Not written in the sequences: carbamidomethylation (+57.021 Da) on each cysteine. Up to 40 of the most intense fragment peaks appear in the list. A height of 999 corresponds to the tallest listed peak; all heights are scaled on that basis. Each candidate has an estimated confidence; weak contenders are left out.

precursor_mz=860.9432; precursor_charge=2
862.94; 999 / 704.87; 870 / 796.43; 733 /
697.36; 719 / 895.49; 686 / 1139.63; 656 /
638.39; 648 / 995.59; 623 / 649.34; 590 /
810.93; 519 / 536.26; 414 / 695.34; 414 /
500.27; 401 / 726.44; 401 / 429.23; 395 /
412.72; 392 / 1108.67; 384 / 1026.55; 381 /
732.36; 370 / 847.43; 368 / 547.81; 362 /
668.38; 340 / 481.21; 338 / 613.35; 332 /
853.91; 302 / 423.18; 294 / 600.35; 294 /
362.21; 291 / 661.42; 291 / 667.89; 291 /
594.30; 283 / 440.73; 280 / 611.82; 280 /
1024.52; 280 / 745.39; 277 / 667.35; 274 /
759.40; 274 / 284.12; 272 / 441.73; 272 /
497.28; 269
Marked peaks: 481.21 -> b4, 667.35 -> a6, 695.34 -> b6, 697.36 -> y7, 796.43 -> y8, 895.49 -> y9, 1024.52 -> b9, 1026.55 -> y10, 1139.63 -> y11
Candidate peptides:
  GFEFTLMVVGEHGLGK, 90%
Modified residues: none | Elemental formula: C79H121N19O22S | Calculated mass: 1719.8654 Da | Cleavages seen: 6 of 15 | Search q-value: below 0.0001 | Measured neutral mass: 1719.872 Da | Residues the ladder does not order: G1-F4, G10-K16

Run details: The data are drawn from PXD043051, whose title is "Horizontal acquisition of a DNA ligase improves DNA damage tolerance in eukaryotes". The sample under study is from Adineta vaga. Sample details: material: whole animal soluble protein extract. Digestion enzyme: trypsin. Data were collected on timsTOF Pro.